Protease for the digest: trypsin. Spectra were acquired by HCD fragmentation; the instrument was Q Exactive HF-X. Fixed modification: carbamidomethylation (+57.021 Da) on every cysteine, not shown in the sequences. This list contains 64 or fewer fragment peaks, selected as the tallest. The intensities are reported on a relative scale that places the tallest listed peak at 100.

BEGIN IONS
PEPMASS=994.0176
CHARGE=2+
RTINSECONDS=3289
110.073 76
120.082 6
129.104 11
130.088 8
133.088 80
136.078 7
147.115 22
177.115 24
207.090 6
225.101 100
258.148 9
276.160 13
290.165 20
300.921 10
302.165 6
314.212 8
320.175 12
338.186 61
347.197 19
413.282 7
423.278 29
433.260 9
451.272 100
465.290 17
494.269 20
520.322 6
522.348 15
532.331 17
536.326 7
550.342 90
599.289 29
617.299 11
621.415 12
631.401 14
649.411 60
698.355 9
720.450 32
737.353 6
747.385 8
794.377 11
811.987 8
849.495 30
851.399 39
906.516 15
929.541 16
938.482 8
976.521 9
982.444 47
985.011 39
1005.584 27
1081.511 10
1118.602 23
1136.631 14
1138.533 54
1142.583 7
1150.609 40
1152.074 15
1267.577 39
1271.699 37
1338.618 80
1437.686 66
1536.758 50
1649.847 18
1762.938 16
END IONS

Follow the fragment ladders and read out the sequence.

The precursor m/z of 994.0176 at charge 2+ translates to a neutral mass of 1986.021 Da.

y ions read from the C-terminal end; the starting point is water plus a proton (19.018):
y1 147.115: +128.097 = K
y2 276.160: +129.045 = E
y3 347.197: +71.037 = A
y4 494.269: +147.072 = F
y6 737.353: +243.084 = a mass that would fit D + Q, or E + N, or G + W
y7 794.377: +57.024 = G
y8 851.399: +57.022 = G
y9 982.444: +131.045 = M
y10 1081.511: +99.067 = V
y11 1138.533: +57.022 = G
y12 1267.577: +129.044 = E
y13 1338.618: +71.041 = A
y14 1437.686: +99.068 = V
y15 1536.758: +99.072 = V
y16 1649.847: +113.089 = L/I
y17 1762.938: +113.091 = L/I
Mass difference, last y ion to MH+: 224.09 = a mass that would fit H + S

Series: b; read from: N-terminus; start: a proton (1.007):
b2 225.101: +224.094 = a mass that would fit H + S
b3 338.186: +113.085 = L/I
b4 451.272: +113.086 = L/I
b5 550.342: +99.070 = V
b6 649.411: +99.069 = V
b7 720.450: +71.039 = A
b8 849.495: +129.045 = E
b9 906.516: +57.021 = G
b10 1005.584: +99.068 = V
b11 1136.631: +131.047 = M

Reading, N- to C-terminus: <gap 224.094>LLVVAEGVMGG<gap 243.084>FAEK (unresolved stretches are given as masses). Mass does not tell L from I, so L stands for either.

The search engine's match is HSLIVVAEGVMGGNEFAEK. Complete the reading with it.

HS weighs 224.091, for the gap of 224.094.
NE weighs 243.086, for the gap of 243.084.
The peptide's calculated mass is 1985.988 Da.

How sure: very high
Assigned peaks: {"147.12": "y1", "276.16": "y2", "347.20": "y3", "494.27": "y4", "737.35": "y6", "794.38": "y7", "851.40": "y8", "982.44": "y9", "1081.51": "y10", "1138.53": "y11", "1267.58": "y12", "1338.62": "y13", "1437.69": "y14", "1536.76": "y15", "1649.85": "y16", "1762.94": "y17", "225.10": "b2", "338.19": "b3", "451.27": "b4", "550.34": "b5", "649.41": "b6", "720.45": "b7", "849.50": "b8", "906.52": "b9", "1005.58": "b10", "1136.63": "b11", "747.39": "b15^2", "129.10": "y1-H2O", "130.09": "y1-NH3", "258.15": "y2-H2O", "207.09": "b2-H2O", "320.18": "b3-H2O", "433.26": "b4-H2O", "532.33": "b5-H2O", "631.40": "b6-H2O", "423.28": "a4", "522.35": "a5", "621.42": "a6", "985.01": "prec-H2O^2", "314.21": "internal-SLI", "413.28": "internal-SLIV", "110.07": "Imm-H", "120.08": "Imm-F"}